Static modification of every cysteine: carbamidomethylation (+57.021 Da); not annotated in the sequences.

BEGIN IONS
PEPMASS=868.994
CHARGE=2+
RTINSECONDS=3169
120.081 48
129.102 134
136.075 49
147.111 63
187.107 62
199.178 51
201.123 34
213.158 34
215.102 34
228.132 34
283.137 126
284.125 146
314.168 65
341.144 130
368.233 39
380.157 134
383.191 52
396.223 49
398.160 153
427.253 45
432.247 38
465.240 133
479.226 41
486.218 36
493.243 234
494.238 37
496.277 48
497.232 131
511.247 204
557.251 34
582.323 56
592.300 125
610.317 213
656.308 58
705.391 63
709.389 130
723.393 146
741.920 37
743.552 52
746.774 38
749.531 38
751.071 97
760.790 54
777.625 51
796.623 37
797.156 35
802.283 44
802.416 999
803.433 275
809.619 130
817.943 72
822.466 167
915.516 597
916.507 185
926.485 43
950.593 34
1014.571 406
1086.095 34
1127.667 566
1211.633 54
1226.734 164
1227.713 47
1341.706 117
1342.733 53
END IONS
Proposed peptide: IGGPADVLVIPSSVDAVK [0.99]
Modifications: none
Molecular formula: C78H133N19O25
Theoretical neutral mass: 1735.9720 Da
Intensity explained: 67%
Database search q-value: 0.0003
Species: Bacillus subtilis
Order not fixed by the main ion series: I1-G3, P4-A5, S12-V14, D15-V17
Annotation:
y8: 802.416
y9: 915.516
y11: 1127.667
y10: 1014.571
y17-H2O^2: 803.433
b6-H2O: 493.243
b7: 610.317
b6: 511.247
b9: 822.466
y12: 1226.734
b8: 723.393
y1-H2O: 129.102
internal GPAD: 341.144
internal GGPA: 283.137
b7-H2O: 592.300
y1: 147.111
y7: 705.391
internal SV: 187.107
a7: 582.323
internal PADV: 383.191
b5: 396.223
internal PADVL: 496.277
internal DVLV: 427.253
y4: 432.247
internal PSSVD: 486.218
internal DV: 215.102
internal PSSVDA: 557.251
internal VL: 213.158
b3: 228.132

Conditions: Taxonomy: Bacillus subtilis. The study compares the proteome of Bacillus subtilis grown in two biofilm modes, pellicle biofilm and swarming, and the bacterial response to cerium oxide and SiO2 nanoparticles at high and low concentrations in each mode. Shotgun proteomics was used to find differences linked to growth mode, such as sporulation, and to nanoparticle exposure, such as iron homeostasis. Peptides were generated by digestion with trypsin. Mass spectrometer used: Q Exactive.